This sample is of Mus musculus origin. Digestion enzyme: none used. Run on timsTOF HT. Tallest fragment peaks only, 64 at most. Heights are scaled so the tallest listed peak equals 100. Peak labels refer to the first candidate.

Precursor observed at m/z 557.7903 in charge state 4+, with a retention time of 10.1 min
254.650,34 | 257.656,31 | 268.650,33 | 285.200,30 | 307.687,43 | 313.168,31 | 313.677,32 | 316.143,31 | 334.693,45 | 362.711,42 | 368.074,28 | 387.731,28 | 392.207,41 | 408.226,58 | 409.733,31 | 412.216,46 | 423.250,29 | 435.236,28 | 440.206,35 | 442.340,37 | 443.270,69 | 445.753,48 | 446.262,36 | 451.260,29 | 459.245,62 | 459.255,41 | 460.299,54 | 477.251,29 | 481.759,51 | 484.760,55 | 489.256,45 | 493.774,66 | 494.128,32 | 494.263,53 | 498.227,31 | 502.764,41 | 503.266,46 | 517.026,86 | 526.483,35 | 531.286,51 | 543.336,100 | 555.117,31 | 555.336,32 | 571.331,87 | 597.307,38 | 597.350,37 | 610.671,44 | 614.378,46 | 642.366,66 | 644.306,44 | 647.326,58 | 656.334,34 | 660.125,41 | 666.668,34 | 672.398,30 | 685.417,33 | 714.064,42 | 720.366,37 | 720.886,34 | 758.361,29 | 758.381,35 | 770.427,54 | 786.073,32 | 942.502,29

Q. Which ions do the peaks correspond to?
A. [(257.656, "y5-H2O++"), (285.200, "b2+"), (313.168, "b6-NH3++"), (387.731, "y7++"), (423.250, "y8++"), (443.270, "b4+"), (459.255, "b9++"), (494.263, "b10-NH3++"), (502.764, "b10++"), (503.266, "b10++ 13C"), (531.286, "y10++"), (543.336, "a5+"), (571.331, "b5+"), (614.378, "a6+"), (642.366, "b6+"), (647.326, "y12-H2O++"), (656.334, "y12++"), (758.381, "y14++"), (770.427, "b8+"), (942.502, "y9-H2O+")]

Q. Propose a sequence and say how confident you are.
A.
1. RKTGQAAGFSYTDANKNKGIT: 99%

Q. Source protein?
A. Cytochrome c, somatic (Cycs, P62897), residues 39 to 59.

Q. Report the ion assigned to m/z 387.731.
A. For m/z 387.731, the assignment is y7++: the last 7 residues (NKNKGIT), charge 2+.